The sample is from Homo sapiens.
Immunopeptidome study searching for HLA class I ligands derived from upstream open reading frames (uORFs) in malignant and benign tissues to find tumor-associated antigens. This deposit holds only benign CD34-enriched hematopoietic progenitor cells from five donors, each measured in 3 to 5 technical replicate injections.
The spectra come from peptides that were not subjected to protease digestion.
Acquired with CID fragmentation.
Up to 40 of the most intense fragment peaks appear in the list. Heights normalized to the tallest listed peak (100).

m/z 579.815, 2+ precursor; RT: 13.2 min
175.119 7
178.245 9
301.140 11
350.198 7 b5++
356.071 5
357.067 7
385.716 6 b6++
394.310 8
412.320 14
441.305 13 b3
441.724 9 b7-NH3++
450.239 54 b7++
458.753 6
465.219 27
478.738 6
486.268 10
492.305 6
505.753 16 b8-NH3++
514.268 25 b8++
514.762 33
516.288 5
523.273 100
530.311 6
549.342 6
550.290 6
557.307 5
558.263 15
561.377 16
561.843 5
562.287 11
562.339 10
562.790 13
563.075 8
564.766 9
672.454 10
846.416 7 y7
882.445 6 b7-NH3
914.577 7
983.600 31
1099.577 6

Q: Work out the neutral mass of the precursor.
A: Multiplying (m/z − 1.00728) by 2 gives a neutral mass of 1157.615 Da.

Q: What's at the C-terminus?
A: L/I (leucine or isoleucine).

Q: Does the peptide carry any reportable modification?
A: No reportable modification.

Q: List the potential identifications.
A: {"RRKEEAEQL": "99%"}
Looks chimeric with: SRIEKQLKR, charge 2, m/z 579.36; its peaks: y1 175.119, b4 486.268, y5 672.454, y7 914.577, b8 983.600